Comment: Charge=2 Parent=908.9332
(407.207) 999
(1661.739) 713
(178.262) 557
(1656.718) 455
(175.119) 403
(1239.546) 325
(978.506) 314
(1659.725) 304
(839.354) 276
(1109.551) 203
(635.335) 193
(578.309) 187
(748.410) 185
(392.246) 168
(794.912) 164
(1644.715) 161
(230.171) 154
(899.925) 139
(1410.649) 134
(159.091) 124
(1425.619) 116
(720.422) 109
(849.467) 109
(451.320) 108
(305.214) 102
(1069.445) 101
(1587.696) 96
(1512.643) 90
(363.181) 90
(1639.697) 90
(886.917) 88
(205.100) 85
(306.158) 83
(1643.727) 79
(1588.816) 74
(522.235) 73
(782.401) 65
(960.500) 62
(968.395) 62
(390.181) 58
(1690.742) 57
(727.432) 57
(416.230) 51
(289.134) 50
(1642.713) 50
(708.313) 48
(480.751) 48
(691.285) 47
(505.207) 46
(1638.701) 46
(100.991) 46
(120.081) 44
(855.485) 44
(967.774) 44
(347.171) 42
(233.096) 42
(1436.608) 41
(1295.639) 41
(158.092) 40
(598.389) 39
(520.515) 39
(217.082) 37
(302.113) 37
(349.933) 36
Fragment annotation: 175.12 is y1 +R, 306.16 is y2 +M, 407.21 is y3 +T, 522.24 is y4 +D, 708.31 is y5 +W, 839.35 is y6 +M, 968.40 is y7 +E, 1069.45 is y8 +T, 1239.55 is y10 +GI, 1425.62 is y12 +GE, 392.25 is b1 +(+304.21)-S, 578.31 is b3 +GE, 635.34 is b4 +G, 748.41 is b5 +I, 849.47 is b6 +T, 978.51 is b7 +E, 1109.55 is b8 +M, 1295.64 is b9 +W, 1410.65 is b10 +D, 158.09 is y1-NH3, 289.13 is y2-NH3, 390.18 is y3-NH3, 505.21 is y4-NH3, 691.29 is y5-NH3, 960.50 is b7-H2O, 720.42 is a5, 899.93 is p-H2O²⁺, 205.10 is int(TM-CO), 217.08 is int(DT), 233.10 is int(TM), 302.11 is int(WD), 159.09 is imm(W), 305.21 is intact tag
Sequence: (+304.21)-SGEGITEMWDTMR
Probability correct: 0.99
Other possibilities: none
PTMs: a TMTpro tag on the N-terminus
Chemical formula: C70[13C]7H122N18[15N]2O26S2
Theoretical neutral mass: 1815.8456 Da
Precursor error: +3.4 ppm
Intensity explained: 56%
Protein: Methylmalonic aciduria type A homolog, mitochondrial (Mmaa, Q8C7H1)
Organism: Mus musculus
Observed mass: 1815.852 Da
Order not fixed by the main ion series: G2-E3

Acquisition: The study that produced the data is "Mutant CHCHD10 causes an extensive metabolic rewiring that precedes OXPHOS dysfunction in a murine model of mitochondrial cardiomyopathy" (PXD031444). Organism(s): Mus musculus. Recorded for this sample: material: heart. Enzyme used for proteolysis: trypsin. The measurements used Orbitrap Fusion Lumos as the mass spectrometer and HCD for fragmentation.